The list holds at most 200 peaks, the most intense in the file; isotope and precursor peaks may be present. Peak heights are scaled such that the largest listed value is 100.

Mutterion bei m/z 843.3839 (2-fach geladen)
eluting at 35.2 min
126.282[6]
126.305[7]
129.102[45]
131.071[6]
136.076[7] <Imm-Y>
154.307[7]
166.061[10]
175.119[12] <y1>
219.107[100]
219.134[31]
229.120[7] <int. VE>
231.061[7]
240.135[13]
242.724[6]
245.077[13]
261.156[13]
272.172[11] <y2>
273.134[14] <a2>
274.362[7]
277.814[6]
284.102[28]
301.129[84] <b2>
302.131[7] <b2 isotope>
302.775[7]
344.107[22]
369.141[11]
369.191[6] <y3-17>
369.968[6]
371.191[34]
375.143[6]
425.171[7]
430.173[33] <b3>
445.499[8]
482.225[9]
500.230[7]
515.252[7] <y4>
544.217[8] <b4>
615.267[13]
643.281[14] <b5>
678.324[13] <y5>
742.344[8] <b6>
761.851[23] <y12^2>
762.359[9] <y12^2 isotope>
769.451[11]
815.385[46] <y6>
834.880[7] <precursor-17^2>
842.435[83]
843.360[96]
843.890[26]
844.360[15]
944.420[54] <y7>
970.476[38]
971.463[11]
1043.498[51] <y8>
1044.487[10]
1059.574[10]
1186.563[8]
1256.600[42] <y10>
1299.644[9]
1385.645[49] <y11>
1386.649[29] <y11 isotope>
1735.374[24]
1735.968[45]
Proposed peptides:
#1 YHENVVEHYENPR (prob. 0.99)
Modified residues: none; Chemical formula: C74H104N22O24; Calculated monoisotopic mass: 1684.7594 Da; Precursor neutral mass: 1684.753 Da; Peptide ends: one end was not made by the enzyme; Order not fixed by the main ion series: E10-N11

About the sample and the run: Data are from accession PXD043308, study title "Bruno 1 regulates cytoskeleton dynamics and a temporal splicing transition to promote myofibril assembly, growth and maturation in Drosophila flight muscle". Biological source: Drosophila melanogaster. Experimental condition: material: flight muscle. Digestion enzyme: trypsin. Instrument and fragmentation method: Q Exactive HF, HCD.